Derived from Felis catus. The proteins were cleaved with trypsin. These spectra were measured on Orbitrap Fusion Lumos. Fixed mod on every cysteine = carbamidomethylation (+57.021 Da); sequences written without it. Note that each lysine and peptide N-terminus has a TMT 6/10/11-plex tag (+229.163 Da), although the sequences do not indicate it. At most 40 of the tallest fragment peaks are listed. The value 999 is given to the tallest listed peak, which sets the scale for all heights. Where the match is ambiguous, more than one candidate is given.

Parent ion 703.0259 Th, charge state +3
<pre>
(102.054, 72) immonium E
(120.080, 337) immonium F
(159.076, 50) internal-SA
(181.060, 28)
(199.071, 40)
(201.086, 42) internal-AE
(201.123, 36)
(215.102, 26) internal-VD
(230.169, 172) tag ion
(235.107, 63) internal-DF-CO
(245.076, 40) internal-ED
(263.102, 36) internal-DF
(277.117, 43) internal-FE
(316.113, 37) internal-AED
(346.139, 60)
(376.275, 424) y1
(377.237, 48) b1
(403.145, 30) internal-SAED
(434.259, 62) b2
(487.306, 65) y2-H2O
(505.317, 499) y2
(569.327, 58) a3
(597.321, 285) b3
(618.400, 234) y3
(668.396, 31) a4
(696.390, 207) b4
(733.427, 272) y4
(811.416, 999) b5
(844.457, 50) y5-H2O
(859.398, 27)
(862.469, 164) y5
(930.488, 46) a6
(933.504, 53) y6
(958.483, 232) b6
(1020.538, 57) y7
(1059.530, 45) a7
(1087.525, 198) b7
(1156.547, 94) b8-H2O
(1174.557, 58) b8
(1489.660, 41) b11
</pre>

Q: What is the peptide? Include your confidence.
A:
  FGYVDFESAEDLEK	almost certain, 99%

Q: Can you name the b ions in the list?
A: b1, b2, b3, b4, b5, b6, b7, b8 and b11.

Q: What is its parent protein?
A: Nucleolin (NCL, A0ABI7ZIZ4), residues 393 to 406.

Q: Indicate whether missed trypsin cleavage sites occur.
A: Missed sites: 0.

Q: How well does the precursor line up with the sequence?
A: The m/z should be 703.0260 in theory, so the error is -0.2 ppm.